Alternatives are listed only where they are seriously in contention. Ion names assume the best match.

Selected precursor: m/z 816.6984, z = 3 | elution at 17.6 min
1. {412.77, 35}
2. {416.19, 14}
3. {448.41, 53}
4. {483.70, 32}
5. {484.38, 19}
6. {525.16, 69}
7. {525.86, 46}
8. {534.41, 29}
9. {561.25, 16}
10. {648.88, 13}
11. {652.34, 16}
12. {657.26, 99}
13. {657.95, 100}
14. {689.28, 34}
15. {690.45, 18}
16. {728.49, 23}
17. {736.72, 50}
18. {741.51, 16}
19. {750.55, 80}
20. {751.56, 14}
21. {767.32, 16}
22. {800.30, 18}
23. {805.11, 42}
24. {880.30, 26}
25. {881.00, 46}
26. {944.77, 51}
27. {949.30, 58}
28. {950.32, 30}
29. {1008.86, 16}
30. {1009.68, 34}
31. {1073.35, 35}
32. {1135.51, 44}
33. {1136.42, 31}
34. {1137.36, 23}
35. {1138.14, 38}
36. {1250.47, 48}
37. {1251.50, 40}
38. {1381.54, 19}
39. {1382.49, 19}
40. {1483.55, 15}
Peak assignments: y(4) (561.25), y(5) +Q (689.28), y(7) +ME (949.30), y(8) +W (1135.51), y(9) +D (1250.47), y(10) +M (1381.54), b(2) +[+229.1629]-GE (416.19), b(4) +VH (652.34), b(5) +D (767.32), b(6)++ +G (412.77), b(7)++ +A (448.41), b(8)++ +A (483.70), b(9)++ +T (534.41), b(11)++ +MD (657.26), b(12)++ +W (750.55), b(14)++ +ME (880.30), b(15)++ +Q (944.77), b(16)++ +E (1008.86), b(17)++ +Q (1073.35), y(6)-H2O (800.30), b(12)-H2O++ or y(11)++ (741.51), y(5) isotope (690.45), y(7) isotope (950.32), y(8) isotope (1136.42), y(9) isotope (1251.50), y(10) isotope (1382.49)
First choice: [+229.1629]-GEVHDGAATMDWMEQEQER (confidence 0.99)
Elemental formula: C98[13C]4H155N28[15N]O37S2 | Monoisotopic mass: 2447.0685 Da | Bonds covered: 14 of 18 | Species: Escherichia coli | Order not shown by the fragments: G1-E2, V3-H4, M13-E14, E18-R19

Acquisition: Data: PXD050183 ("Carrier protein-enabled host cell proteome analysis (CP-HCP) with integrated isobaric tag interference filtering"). Sample species: Escherichia coli. Sample conditions: strain: DH5-alpha; material: cell lysate digest; medium: LB broth. Protease used: trypsin. These are CID spectra acquired on Orbitrap Fusion. The fragment scans are low resolution (about ±0.5 m/z).